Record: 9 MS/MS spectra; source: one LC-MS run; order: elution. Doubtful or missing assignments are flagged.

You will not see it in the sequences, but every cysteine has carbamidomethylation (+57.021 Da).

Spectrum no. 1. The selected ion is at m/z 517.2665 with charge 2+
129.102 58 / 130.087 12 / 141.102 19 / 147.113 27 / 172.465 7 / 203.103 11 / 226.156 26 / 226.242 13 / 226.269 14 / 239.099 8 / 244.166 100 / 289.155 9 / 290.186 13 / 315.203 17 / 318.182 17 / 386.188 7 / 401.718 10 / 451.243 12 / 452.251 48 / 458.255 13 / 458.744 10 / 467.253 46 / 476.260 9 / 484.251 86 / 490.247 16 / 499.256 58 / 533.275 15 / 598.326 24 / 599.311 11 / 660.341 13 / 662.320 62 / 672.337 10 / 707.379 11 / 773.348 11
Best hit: not identified

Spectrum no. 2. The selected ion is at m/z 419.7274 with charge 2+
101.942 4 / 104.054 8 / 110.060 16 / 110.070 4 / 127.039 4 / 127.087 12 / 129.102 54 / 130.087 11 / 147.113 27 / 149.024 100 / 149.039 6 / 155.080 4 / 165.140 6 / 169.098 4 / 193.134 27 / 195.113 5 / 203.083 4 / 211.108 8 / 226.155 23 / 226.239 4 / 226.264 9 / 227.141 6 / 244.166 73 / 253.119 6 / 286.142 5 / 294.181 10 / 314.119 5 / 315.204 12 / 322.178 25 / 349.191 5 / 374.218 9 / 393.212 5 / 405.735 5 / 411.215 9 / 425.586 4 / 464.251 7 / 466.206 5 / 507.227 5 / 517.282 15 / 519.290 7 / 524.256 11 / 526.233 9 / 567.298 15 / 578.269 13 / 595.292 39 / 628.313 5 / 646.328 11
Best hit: TPPPMAPK
Estimated confidence: 50%
Matched peaks:
- y_2+, 244.17
- y_1-H2O+, 129.10
- b_6+, 595.29
- y_1+, 147.11
- y_2-H2O+, 226.16
- a_6+, 567.30
- y_3+, 315.20
- b_5+, 524.26
- y_1-NH3+, 130.09
- p-NH3++, 411.22
- immonium M, 104.05
- y_2-NH3+, 227.14
- b_4+, 393.21

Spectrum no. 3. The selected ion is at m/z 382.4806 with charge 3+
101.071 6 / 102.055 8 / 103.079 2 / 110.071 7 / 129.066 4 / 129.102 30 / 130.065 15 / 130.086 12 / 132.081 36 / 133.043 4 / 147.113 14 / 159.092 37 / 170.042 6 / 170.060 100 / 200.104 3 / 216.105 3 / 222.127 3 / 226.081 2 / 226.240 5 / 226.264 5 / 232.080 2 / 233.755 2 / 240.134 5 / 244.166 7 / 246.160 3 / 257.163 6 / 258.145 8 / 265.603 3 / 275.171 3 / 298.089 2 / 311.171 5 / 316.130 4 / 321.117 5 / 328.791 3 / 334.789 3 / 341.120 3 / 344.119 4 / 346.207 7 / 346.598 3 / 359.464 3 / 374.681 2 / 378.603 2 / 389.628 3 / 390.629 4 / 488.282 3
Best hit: none found

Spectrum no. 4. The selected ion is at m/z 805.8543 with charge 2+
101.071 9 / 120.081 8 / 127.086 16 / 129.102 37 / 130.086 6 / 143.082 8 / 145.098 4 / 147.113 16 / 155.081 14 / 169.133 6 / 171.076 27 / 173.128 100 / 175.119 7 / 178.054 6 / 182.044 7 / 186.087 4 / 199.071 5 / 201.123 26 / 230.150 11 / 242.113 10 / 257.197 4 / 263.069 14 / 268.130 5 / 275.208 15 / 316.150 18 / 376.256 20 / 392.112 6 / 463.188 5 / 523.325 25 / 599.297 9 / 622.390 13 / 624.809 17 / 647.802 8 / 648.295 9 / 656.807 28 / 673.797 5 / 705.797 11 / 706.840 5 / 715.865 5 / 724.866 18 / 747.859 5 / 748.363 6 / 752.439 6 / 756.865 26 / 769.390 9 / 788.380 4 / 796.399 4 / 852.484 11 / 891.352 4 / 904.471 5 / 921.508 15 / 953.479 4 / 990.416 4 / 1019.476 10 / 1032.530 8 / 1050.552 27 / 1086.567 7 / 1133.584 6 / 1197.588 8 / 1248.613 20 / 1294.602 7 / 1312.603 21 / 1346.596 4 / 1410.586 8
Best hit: unassigned

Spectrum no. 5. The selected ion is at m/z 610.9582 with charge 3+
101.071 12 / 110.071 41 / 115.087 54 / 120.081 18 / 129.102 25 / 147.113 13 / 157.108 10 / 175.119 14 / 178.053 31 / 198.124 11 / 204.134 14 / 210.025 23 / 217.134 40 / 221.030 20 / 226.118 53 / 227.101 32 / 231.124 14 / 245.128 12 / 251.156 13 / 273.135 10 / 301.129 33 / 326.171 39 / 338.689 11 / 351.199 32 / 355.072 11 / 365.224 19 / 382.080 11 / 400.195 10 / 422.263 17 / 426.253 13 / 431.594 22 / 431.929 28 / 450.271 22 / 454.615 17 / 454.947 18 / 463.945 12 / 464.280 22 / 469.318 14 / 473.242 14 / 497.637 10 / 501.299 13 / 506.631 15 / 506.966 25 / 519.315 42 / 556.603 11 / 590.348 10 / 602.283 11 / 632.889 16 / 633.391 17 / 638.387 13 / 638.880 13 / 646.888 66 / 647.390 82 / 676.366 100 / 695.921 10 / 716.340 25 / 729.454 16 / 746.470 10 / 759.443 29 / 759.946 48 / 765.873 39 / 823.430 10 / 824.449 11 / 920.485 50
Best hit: no peptide assigned

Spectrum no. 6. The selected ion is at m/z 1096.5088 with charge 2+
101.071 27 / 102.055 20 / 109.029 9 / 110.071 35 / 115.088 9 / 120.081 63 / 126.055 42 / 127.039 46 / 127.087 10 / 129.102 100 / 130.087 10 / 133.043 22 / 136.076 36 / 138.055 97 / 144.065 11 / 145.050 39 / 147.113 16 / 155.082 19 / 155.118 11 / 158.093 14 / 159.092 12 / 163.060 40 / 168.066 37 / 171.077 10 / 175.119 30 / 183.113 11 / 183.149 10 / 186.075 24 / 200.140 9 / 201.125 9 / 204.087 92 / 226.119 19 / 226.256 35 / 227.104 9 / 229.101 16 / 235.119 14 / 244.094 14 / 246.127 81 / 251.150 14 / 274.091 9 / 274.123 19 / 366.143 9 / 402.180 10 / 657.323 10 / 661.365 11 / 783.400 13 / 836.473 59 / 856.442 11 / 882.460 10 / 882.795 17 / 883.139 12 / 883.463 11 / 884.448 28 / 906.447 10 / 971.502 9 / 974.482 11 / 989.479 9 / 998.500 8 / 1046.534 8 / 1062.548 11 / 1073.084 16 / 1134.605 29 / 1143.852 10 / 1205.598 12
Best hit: unassigned

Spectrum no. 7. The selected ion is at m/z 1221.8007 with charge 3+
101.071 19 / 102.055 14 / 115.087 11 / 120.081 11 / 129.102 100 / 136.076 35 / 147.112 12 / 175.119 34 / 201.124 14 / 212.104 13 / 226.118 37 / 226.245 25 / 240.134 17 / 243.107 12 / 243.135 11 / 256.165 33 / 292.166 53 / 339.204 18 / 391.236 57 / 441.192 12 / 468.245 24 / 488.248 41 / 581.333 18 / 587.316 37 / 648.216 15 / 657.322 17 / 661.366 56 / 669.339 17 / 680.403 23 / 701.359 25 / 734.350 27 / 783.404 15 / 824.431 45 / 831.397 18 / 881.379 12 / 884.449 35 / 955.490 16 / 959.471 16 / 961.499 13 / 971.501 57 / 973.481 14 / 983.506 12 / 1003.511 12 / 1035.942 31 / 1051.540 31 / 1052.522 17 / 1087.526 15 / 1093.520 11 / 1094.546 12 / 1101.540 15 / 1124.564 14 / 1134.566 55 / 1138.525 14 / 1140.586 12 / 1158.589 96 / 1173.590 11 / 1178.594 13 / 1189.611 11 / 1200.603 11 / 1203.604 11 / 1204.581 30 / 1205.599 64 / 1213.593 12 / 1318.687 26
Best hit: no confident match

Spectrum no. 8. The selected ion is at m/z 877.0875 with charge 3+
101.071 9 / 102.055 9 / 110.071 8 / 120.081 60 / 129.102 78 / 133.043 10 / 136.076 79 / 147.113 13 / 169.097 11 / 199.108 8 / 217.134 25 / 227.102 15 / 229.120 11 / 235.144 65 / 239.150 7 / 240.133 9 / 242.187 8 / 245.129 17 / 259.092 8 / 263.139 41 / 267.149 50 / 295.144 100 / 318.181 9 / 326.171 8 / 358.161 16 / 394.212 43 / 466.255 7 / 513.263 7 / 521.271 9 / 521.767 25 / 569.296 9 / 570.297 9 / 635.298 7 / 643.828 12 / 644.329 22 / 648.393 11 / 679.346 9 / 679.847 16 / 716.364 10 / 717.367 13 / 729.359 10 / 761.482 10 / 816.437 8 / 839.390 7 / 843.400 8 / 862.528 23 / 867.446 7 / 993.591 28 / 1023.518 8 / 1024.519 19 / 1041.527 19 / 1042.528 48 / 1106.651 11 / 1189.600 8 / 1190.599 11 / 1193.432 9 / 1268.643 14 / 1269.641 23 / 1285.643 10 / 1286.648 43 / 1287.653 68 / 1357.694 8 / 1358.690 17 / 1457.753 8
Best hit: unassigned

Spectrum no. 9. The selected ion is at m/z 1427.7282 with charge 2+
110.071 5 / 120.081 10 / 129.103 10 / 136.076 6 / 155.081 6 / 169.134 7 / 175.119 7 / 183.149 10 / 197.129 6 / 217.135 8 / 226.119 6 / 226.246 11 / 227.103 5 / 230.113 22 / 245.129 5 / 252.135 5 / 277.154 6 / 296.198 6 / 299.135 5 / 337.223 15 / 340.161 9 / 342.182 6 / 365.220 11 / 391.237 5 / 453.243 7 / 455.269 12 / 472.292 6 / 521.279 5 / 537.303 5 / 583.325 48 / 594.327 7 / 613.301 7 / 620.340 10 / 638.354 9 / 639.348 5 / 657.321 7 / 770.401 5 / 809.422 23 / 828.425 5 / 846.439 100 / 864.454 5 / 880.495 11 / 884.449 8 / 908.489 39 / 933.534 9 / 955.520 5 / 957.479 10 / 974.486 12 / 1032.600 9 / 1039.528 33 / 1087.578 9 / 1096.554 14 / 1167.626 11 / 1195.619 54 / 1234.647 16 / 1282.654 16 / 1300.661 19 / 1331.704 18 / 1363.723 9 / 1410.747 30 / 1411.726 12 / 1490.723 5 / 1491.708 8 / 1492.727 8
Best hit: unidentified

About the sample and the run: organism=Homo sapiens. Metaproteomes of ancient human teeth from historic sites were characterised by shotgun proteomics to identify human and microbial proteins and their origins. Several teeth were each analysed as multiple sub-samples, using an iterative database search strategy. Conditions of this sample: material: ancient tooth. Enzyme: trypsin. Measurements were performed with Orbitrap Exploris 480 as the instrument.